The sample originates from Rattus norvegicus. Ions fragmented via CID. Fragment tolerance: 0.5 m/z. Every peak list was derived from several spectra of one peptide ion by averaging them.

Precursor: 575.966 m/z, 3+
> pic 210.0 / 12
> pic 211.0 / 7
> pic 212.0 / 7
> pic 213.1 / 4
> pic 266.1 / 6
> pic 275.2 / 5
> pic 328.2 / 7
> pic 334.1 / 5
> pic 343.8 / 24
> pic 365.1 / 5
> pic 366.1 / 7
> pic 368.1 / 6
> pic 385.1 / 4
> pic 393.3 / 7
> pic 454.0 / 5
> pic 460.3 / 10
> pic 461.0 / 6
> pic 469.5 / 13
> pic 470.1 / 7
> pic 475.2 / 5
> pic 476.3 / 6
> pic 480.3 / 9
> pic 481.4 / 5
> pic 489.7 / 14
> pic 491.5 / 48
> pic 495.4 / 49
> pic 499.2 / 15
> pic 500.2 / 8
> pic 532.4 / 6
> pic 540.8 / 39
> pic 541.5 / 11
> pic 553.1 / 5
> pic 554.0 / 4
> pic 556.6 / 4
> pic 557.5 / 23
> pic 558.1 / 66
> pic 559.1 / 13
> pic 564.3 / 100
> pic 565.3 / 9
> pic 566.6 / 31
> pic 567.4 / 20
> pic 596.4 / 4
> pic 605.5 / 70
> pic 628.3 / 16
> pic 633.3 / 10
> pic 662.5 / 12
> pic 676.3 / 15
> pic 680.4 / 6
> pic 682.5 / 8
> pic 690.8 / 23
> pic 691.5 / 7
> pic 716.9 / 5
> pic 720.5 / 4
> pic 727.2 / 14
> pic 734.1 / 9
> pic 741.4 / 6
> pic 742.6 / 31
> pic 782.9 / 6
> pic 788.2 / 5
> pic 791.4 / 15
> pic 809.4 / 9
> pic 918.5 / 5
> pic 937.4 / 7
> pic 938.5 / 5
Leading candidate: ELCGNEVPVVPEQGKK (confidence 0.99)
PTMs: none
Chemical formula: C74H124N20O25S
Monoisotopic mass: 1724.8767 Da
Bonds covered: 9 of 15
Organism: Rattus norvegicus
Order taken from the database: E1-L2, P8-V10, P11-E12, Q13-G14
Annotation:
mz,ion
605.5,y11++
495.4,y14+++
491.5,y9++
540.8,y10++
742.6,y14++
343.8,y6++
690.8,y13++
628.3,b6-H2O+
499.2,b5-H2O+
727.2,b7-H2O+
662.5,y12++
460.3,y4+
275.2,y2+
385.1,b4-H2O+